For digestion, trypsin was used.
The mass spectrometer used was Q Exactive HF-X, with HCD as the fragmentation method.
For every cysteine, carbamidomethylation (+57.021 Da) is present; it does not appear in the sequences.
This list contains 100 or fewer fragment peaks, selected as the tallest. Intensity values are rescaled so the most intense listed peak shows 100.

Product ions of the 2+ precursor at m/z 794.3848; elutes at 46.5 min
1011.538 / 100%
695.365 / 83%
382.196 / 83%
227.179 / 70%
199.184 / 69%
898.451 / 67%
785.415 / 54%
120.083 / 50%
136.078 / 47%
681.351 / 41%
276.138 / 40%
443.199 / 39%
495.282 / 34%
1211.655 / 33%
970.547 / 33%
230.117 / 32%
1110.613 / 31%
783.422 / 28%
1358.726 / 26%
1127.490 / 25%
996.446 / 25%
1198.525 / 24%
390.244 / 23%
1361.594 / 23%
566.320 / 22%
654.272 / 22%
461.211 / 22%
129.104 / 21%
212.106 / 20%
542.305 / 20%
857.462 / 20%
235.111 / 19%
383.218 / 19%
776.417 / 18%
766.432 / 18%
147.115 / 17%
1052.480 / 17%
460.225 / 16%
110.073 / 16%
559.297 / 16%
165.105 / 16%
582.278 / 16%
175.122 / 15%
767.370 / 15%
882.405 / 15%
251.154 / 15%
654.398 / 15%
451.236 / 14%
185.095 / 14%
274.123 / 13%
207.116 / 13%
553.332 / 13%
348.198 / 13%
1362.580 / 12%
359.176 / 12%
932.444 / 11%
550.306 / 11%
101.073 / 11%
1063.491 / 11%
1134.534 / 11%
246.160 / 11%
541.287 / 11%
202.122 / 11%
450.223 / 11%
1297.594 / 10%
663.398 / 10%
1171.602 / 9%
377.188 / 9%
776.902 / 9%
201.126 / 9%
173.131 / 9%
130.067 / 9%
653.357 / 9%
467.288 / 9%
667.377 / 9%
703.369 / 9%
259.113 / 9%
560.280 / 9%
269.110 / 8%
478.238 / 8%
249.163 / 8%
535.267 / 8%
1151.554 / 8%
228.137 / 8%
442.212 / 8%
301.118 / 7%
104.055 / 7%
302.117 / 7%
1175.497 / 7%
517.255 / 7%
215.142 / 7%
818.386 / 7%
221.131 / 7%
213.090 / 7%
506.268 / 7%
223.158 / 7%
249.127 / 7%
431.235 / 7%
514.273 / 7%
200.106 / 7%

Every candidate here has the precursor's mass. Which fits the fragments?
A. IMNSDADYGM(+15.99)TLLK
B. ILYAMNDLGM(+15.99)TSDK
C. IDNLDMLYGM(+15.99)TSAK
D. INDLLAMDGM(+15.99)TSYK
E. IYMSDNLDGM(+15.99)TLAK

B = ILYAMNDLGM(+15.99)TSDK.

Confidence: secure, 99%
Fragment matches: immonium M = 104.06; y1-H2O = 129.10; immonium Y = 136.08; y1 = 147.12; a2 = 199.18; b2 = 227.18; b3 = 390.24; y4 = 450.22; y7-CH4SO = 703.37; y7 = 767.37; y8 = 882.41; y9-CH4SO = 932.44; y9 = 996.45; y10-CH4SO = 1063.49; y10 = 1127.49; y11-CH4SO = 1134.53; y11 = 1198.53; y12-CH4SO = 1297.59; y12 = 1361.59